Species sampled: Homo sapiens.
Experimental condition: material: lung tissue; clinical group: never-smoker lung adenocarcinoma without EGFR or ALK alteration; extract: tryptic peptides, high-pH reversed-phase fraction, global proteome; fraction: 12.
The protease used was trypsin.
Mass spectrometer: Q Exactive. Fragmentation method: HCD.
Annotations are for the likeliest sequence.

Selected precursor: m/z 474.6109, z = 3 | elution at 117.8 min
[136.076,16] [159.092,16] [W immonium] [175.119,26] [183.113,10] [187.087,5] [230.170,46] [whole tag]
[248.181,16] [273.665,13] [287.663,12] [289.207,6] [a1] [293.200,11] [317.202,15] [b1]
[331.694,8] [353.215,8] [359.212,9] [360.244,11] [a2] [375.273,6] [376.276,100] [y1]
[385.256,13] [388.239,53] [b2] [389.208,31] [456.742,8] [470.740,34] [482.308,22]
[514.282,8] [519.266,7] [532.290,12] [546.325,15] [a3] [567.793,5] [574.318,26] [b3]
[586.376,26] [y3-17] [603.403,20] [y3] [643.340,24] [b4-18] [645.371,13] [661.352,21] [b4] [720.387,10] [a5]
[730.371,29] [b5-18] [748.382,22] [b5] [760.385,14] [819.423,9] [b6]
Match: (tmt)-SAWSSAQVK(tmt)
Estimated confidence: almost certain
Monoisotopic mass: 1420.8080 Da; Error: +2.0 ppm; Share of listed intensity explained: 59%; Backbone bonds with an ion: 7 of 8; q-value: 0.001; From protein: Neutral cholesterol ester hydrolase 1 (NCEH1, Q6PIU2); Position in protein: 73-81; Protein's organism: Homo sapiens; Neutral mass: 1420.811 Da; Residues whose order the peaks leave open: Q7-V8